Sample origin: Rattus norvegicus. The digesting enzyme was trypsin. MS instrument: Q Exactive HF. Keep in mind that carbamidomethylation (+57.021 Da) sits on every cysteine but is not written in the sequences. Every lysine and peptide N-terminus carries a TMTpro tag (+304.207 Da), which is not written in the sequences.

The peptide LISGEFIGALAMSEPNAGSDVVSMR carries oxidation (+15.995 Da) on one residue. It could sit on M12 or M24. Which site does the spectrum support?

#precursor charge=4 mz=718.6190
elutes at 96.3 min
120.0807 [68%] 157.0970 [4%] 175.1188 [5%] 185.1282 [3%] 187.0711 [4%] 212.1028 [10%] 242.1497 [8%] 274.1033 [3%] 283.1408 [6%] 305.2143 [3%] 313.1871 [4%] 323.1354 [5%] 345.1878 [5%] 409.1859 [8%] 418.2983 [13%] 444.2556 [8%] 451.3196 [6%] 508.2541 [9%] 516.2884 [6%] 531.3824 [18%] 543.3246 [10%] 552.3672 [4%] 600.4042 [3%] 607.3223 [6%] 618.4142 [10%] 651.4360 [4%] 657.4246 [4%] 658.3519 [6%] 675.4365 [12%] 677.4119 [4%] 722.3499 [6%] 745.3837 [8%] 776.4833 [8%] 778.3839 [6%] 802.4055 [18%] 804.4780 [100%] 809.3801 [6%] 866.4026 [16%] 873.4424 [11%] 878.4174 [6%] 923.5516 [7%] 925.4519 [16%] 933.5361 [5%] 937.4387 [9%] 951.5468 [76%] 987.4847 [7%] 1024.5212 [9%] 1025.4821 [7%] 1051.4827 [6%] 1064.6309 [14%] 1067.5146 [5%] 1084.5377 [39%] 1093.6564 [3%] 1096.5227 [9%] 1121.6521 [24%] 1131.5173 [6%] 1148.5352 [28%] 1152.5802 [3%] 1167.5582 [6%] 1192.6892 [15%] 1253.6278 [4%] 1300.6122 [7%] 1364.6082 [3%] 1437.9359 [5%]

When tested against y4 at 508.2541, y8 at 866.4026 and y11 at 1148.5352, the placement at M24 holds and the placement at M12 does not. The site is M24, and the peptide is written LISGEFIGALAMSEPNAGSDVVSM(ox)R.

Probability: 99%
Identified fragments:
b5: 804.4780
b6: 951.5468
imm F: 120.0807
y11-CH4SO: 1084.5377
y11: 1148.5352
b8: 1121.6521
y8-CH4SO: 802.4055
b2: 531.3824
y8: 866.4026
b9: 1192.6892
b7: 1064.6309
b1: 418.2983
b4: 675.4365
y9-CH4SO: 873.4424
int(PN): 212.1028
b3: 618.4142
y5-CH4SO: 543.3246
y4: 508.2541
y9: 937.4387
y4-CH4SO: 444.2556
y7-CH4SO: 745.3837
y3: 409.1859
a5: 776.4833
int(IGA): 242.1497
a6: 923.5516
y10-CH4SO: 987.4847
y13-CH4SO: 1300.6122
y20-H2O 2+: 1025.4821
y5: 607.3223
y6-CH4SO: 658.3519
int(PNA): 283.1408
y11-NH3: 1131.5173
y10: 1051.4827
y6: 722.3499
y7: 809.3801
b6-H2O: 933.5361
y3-CH4SO: 345.1878
y1: 175.1188
int(GALA): 313.1871
b4-H2O: 657.4246
int(GE): 187.0711
b3-H2O: 600.4042
int(SGE): 274.1033
int(AL): 185.1282
y13: 1364.6082
whole tag: 305.2143
a8: 1093.6564